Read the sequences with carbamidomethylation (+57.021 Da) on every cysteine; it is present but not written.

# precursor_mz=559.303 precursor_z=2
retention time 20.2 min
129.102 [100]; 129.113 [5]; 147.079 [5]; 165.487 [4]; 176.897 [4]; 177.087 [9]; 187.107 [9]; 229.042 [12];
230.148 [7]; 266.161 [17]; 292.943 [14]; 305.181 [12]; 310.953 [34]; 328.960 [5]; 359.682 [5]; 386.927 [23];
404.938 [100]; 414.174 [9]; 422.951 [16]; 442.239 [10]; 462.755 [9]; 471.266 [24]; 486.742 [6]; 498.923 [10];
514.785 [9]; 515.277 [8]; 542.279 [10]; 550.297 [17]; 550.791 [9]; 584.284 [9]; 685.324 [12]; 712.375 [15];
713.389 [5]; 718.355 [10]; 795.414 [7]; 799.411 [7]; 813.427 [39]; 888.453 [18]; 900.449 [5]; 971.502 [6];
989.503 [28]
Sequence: KTGLFEHKSA
Posterior probability: 99%
Next best: none close
Modifications: none
Molecular formula: C50H80N14O15
Calculated monoisotopic mass: 1116.5928 Da
Intensity explained: 35%
Bond coverage: 7 of 9
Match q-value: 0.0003
Protein match: Ankyrin-2 (ANK2, Q01484)
Residues whose order the peaks leave open: G3-L4, F5-E6
What each peak is: 177.087 is y2 | 230.148 is b2 | 305.181 is y3 | 359.682 is y6^2 | 414.174 is internal FEH | 442.239 is y4 | 462.755 is b8-NH3^2 | 471.266 is b8^2 | 486.742 is y9-NH3^2 | 514.785 is b9^2 | 550.297 is prec-H2O^2 | 550.791 is prec-NH3^2 | 718.355 is y6 | 795.414 is b7-H2O | 813.427 is b7 | 888.453 is y8 | 971.502 is y9-H2O | 989.503 is y9

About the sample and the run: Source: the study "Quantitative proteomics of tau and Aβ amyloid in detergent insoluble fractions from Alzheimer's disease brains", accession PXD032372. Species: Homo sapiens. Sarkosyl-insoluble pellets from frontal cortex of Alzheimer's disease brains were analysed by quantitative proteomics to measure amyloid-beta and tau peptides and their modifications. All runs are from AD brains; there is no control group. Sample conditions: material: frontal cortex; clinical group: Alzheimer's disease. Digestion enzyme: Lys-N. Peptides were fragmented with HCD and the spectra were recorded on Orbitrap Eclipse.